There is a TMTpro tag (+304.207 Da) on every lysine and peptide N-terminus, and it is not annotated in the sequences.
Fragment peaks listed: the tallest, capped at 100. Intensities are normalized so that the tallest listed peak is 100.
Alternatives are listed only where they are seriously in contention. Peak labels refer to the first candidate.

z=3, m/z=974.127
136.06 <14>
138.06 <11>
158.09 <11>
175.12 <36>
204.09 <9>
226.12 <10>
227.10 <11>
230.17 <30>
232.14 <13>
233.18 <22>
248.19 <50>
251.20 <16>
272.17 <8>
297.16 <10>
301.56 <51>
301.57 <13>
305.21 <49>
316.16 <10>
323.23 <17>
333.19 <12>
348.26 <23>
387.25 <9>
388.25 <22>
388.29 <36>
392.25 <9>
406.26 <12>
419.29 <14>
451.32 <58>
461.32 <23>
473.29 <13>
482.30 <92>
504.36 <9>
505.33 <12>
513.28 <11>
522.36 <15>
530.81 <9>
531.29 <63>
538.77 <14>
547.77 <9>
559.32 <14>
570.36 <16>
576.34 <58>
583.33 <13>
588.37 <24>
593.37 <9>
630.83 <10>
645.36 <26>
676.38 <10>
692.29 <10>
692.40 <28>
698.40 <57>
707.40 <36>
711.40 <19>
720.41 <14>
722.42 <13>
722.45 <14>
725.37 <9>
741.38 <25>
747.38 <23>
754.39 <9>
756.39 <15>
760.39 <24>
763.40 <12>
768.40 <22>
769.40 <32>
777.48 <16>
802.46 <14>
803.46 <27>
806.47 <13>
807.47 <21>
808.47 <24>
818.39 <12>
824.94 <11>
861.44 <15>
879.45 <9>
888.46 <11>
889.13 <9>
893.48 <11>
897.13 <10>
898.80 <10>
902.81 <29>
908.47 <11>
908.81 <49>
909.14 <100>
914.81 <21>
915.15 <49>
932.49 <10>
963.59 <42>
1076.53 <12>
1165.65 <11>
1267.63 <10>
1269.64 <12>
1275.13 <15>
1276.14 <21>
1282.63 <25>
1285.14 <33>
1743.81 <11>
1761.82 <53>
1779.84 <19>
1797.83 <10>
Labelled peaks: y1-NH3 at 158.09, y1 at 175.12, y2 at 232.14, tag ion at 305.21, y3-NH3 at 316.16, y3 at 333.19, b1 at 461.32, y6-H2O^2 at 473.29, y6^2 at 482.30, y5-H2O at 513.28, y7-H2O^2 at 530.81, y5 at 531.29, b7-H3PO4^2 at 538.77, b2-NH3 at 559.32, b2 at 576.34, y8^2 at 583.33, b9-H3PO4^2 at 630.83, b3-H3PO4 at 645.36, y12-H3PO4^2 at 768.40, y13-H3PO4^2 at 824.94, b5-H3PO4 at 861.44, y15-H3PO4^2 at 932.49, y6 at 963.59, b7-H3PO4 at 1076.53, y8 at 1165.65
Suggested sequence: RDS[Phospho]SESQLAS[Phospho]TESDKPTTGR
Estimated confidence: 30%
Alternatives: RDSSES[Phospho]QLAS[Phospho]TESDKPTTGR (20%); RDS[Phospho]SESQLAST[Phospho]ESDKPTTGR (15%); RDSSES[Phospho]QLAST[Phospho]ESDKPTTGR (10%); another sequence or form (25%)

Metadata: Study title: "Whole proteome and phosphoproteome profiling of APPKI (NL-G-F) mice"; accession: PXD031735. Source species: Mus musculus. Enzyme used for proteolysis: trypsin. The measurements used Q Exactive HF as the mass spectrometer and HCD for fragmentation.